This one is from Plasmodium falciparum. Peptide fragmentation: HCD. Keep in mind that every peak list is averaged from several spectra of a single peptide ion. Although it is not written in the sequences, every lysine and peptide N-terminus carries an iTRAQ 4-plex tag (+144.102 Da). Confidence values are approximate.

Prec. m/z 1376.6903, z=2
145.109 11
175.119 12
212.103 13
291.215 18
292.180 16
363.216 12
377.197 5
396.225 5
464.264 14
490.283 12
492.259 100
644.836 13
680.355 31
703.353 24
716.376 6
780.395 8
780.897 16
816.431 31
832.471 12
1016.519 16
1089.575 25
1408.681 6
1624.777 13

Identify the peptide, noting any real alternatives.
FAEPNIAEISQGFDQETAAVIMAR 0.99

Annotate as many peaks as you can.
cleaved tag (145.109), y1 (175.119), internal-PN (212.103), b1 (292.180), b2 (363.216), y3 (377.197), internal-PNIA (396.225), a3 (464.264), y4 (490.283), b3 (492.259), b5 (703.353), b6 (816.431), y8 (832.471), b8 (1016.519), y10 (1089.575), y13 (1408.681)